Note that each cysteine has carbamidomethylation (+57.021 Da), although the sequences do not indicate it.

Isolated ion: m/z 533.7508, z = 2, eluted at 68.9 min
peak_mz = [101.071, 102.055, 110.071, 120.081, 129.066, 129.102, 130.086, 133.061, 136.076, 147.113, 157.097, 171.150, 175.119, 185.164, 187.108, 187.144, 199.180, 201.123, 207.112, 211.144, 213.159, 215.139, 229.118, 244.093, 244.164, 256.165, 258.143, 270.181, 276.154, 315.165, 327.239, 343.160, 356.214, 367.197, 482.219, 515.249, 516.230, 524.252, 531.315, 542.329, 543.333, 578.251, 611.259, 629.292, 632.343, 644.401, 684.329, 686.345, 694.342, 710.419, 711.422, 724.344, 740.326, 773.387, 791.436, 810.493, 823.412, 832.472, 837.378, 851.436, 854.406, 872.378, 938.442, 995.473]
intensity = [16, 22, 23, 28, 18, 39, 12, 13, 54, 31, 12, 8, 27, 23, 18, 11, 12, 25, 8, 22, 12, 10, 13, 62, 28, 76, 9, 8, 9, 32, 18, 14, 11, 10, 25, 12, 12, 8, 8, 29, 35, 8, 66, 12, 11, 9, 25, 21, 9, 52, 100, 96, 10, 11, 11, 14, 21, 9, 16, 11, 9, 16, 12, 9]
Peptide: AGDVIECFR [very high, 99%]
Mods: only the fixed ones | Monoisotopic mass: 1065.4913 Da | Mass error: -4.0 ppm | Bonds covered: 6 of 8 | Measured neutral mass: 1065.487 Da | Order not shown by the fragments: A1-G2, C7-F8
Assigned peaks: 101.071 a_2 | 102.055 imm(E) | 120.081 imm(F) | 129.066 b_2 | 175.119 y_1 | 244.093 b_3 | 315.165 a_4 | 343.160 b_4 | 482.219 y_3 | 611.259 y_4 | 724.344 y_5 | 823.412 y_6 | 938.442 y_7

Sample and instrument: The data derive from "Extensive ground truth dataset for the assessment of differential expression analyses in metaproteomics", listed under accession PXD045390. Proteins were subjected to digestion with trypsin. Acquired on Orbitrap Exploris 480 with HCD.